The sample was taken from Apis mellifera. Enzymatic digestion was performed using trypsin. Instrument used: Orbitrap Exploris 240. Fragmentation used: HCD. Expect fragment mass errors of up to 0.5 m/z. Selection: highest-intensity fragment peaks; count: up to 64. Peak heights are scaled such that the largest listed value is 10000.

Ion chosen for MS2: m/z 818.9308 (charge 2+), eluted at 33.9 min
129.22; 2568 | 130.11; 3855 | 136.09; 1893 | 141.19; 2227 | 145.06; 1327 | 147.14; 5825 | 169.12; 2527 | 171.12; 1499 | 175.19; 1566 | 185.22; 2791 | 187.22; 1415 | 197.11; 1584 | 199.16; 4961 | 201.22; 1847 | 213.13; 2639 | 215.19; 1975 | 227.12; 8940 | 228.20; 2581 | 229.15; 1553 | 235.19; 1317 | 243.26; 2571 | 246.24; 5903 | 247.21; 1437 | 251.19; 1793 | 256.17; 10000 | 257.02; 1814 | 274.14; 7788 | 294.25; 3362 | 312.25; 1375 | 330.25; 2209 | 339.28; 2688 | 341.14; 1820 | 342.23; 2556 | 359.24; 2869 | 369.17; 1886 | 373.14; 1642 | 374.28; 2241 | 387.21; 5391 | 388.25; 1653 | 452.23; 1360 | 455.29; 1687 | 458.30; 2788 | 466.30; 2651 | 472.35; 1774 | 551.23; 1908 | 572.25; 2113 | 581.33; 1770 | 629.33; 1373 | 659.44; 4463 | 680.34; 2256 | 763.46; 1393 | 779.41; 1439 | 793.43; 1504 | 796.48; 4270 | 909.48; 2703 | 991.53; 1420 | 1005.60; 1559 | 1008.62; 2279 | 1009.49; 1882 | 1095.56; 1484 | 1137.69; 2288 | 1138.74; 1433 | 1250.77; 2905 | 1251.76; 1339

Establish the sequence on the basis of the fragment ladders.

The precursor ion (m/z 818.9308, charge 2+) has a neutral mass of 1635.847 Da.

y ions read from the C-terminal end; the starting point is water plus a proton (19.018):
y1 147.14: +128.12 = K/Q
y2 246.24: +99.10 = V
y4 458.30: +212.06 = a gap that could be D + P, or L/I + V
y5 572.25: +113.95 = N
y6 659.44: +87.19 = S
y7 796.48: +137.04 = H
y8 909.48: +113.00 = L/I
y9 1008.62: +99.14 = V
y10 1137.69: +129.07 = E
y11 1250.77: +113.08 = L/I
Subtracting the last y ion from MH+: 386.08 = residues not identified by this step

b series, read from the N-terminus, starting from a proton (1.007):
b2 145.06: +144.05 = a gap that could be G + S
b3 274.14: +129.08 = E
b4 387.21: +113.07 = L/I
b6 629.33: +242.12 = a gap that could be E + L/I, or K/Q + N

Reading, N- to C-terminus: <gap 144.05>ELLEVLHSN<gap 212.06>V(K/Q) (unresolved stretches are given as masses). Read L as L or I.

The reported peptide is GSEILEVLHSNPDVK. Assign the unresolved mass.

The gap of 144.05 is GS, calculated 144.053.
The gap of 212.06 is PD, calculated 212.080.
Peptide mass: 1635.847 Da (calculated).

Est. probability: 99%
Peak annotations:
129.22 → y1-18
130.11 → y1-17
145.06 → b2
147.14 → y1
246.24 → y2
256.17 → b3-18
274.14 → b3
359.24 → a4
369.17 → b4-18
387.21 → b4
388.25 → b4 isotope
455.29 → y8^2
458.30 → y4
472.35 → a5
572.25 → y5
629.33 → b6
659.44 → y6
779.41 → y7-17
796.48 → y7
909.48 → y8
991.53 → y9-17
1008.62 → y9
1137.69 → y10
1138.74 → y10 isotope
1250.77 → y11
1251.76 → y11 isotope